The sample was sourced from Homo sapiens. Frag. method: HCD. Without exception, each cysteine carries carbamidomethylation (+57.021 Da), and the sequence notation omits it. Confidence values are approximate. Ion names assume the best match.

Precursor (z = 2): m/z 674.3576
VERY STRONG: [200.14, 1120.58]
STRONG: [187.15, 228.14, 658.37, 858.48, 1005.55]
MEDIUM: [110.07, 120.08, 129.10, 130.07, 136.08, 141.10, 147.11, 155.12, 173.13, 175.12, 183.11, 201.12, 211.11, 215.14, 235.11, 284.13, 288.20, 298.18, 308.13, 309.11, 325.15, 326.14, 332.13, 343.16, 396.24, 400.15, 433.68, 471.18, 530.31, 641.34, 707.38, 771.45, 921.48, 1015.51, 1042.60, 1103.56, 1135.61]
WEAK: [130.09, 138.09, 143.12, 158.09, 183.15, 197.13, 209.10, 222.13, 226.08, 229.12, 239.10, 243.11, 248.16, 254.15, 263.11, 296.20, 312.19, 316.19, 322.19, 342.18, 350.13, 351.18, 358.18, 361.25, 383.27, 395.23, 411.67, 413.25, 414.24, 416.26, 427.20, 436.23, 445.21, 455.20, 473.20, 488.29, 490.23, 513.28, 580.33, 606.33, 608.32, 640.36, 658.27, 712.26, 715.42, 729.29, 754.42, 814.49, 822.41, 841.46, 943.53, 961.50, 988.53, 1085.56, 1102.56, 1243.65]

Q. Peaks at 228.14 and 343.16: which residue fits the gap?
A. The distance between the peaks is 115.02, which fits the residue mass of aspartate (D), 115.03.

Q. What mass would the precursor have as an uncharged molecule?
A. Neutral mass = 2 × (m/z − 1.00728) = 1346.701 Da.

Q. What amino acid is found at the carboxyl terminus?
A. It is arginine (R).

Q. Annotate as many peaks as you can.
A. {"F immonium": 120.08, "y1-NH3": 158.09, "int(SL-CO)": 173.13, "y1": 175.12, "int(SL-H2O)": 183.11, "a2": 200.14, "int(SL)": 201.12, "b2-NH3": 211.11, "b2": 228.14, "int(ID)": 229.12, "int(FS)": 235.11, "int(QN)": 243.11, "int(DF)": 263.11, "y2": 288.20, "b3-H2O": 325.15, "b3-NH3": 326.14, "int(DFS-H2O)": 332.13, "b3": 343.16, "int(DFS)": 350.13, "y3": 416.26, "b4-NH3": 473.20, "b4": 490.23, "y4-NH3": 513.28, "y4": 530.31, "y5-NH3": 641.34, "y5": 658.37, "y6-NH3": 754.42, "y6": 771.45, "y7-NH3": 841.46, "y7": 858.48, "y8-NH3": 988.53, "y8": 1005.55, "y9-H2O": 1102.56, "y9-NH3": 1103.56, "y9": 1120.58}

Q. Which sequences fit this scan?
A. NIDFSLQNQLR
Probability: 0.99
Not ruled out: none in contention